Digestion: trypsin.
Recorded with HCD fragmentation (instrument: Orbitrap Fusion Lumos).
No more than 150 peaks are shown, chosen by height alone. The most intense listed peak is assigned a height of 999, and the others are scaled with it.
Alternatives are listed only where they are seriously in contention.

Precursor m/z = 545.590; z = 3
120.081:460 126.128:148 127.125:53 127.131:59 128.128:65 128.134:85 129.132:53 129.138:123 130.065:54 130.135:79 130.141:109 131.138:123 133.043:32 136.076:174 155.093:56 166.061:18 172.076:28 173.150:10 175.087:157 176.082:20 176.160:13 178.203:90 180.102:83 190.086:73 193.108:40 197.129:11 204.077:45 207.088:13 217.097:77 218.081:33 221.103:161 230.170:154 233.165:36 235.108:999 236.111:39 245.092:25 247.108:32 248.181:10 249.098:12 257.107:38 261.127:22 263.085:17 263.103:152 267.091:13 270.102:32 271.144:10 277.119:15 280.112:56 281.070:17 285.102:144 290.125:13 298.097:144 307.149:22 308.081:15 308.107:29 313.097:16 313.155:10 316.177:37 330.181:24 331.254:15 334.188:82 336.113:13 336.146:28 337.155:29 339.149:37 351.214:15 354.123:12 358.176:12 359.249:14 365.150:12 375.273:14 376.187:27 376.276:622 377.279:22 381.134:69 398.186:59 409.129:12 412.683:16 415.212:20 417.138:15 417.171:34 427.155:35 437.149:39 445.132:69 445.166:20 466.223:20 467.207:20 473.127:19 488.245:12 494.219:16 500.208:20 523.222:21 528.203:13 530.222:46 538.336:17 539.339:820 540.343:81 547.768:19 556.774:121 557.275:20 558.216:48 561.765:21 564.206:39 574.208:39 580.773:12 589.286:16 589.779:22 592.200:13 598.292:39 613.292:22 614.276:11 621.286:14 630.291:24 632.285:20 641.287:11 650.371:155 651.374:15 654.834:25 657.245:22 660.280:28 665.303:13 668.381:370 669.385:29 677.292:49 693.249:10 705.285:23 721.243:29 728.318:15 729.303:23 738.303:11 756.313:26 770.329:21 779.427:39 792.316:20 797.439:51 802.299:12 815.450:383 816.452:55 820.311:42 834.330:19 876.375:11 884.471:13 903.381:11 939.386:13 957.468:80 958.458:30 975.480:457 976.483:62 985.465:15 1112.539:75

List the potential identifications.
DFIM(+15.99)HC(+57.02)FEYK(+229.16)
Confidence: 99%

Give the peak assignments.
y1	376.28
y2	539.34
y3	668.38
y4	815.45
y5	975.48
y5^2	488.25
y6	1112.54
y6^2	556.77
y7^2	630.29
b2	263.10
b3	376.19
b4	523.22
b5	660.28
b6	820.31
y1-NH3	359.25
y3-H2O	650.37
y4-H2O	797.44
y5-H2O	957.47
y5-NH3	958.46
y6-H2O^2	547.77
y7-CH4SO^2	598.29
y7-H2O^2	621.29
b2-H2O	245.09
b3-H2O	358.18
b6-CH4SO	756.31
b6-H2O	802.30
b7-CH4SO	903.38
a2	235.11
a5	632.29
a6	792.32
internal-M(+15.99)H-CO	257.11
internal-IM(+15.99)	261.13
internal-HC(+57.02)-CO	270.10
internal-FE	277.12
internal-C(+57.02)F-CO	280.11
internal-M(+15.99)H	285.10
internal-HC(+57.02)	298.10
internal-C(+57.02)F	308.11
internal-IM(+15.99)H	398.19
internal-C(+57.02)FE	437.15
internal-M(+15.99)HC(+57.02)	445.13
internal-HC(+57.02)F	445.17
internal-IM(+15.99)HC(+57.02)	558.22
internal-HC(+57.02)FE	574.21
internal-M(+15.99)HC(+57.02)F	592.20
immonium F	120.08
immonium C(cam)	133.04
immonium Y	136.08
tag ion	230.17
reporter	126.13
reporter	127.13
reporter	127.13
reporter	128.13
reporter	128.13
reporter	129.13
reporter	129.14
reporter	130.14
reporter	130.14
reporter	131.14
a2+i	236.11
y1+i	377.28
y2+i	540.34
y6^2+i	557.28
y3-H2O+i	651.37
y3+i	669.39
y4+i	816.45
y5+i	976.48

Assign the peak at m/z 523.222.
The peak at m/z 523.222 comes from b4, that is, the first 4 residues (DFIM), charge 1+.

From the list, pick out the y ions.
y1, y2, y3, y4, y5, y6 and y7.

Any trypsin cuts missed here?
Zero missed sites.